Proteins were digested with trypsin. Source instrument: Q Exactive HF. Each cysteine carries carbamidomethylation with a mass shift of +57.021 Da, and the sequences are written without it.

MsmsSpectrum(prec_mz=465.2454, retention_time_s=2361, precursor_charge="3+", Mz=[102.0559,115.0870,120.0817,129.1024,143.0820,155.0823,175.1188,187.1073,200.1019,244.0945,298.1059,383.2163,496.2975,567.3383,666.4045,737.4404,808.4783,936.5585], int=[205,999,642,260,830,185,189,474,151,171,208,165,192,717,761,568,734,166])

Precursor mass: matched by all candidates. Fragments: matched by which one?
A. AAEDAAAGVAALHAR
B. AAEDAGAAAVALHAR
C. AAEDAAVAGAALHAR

(B)

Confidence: 99%
What each peak is:
| m/z | ion |
|---|---|
| 102.0559 | imm. E |
| 115.0870 | a2 |
| 143.0820 | b2 |
| 175.1188 | y1 |
| 200.1019 | int(AGA) |
| 244.0945 | int(DAG) |
| 383.2163 | y3 |
| 496.2975 | y4 |
| 567.3383 | y5 |
| 666.4045 | y6 |
| 737.4404 | y7 |
| 808.4783 | y8 |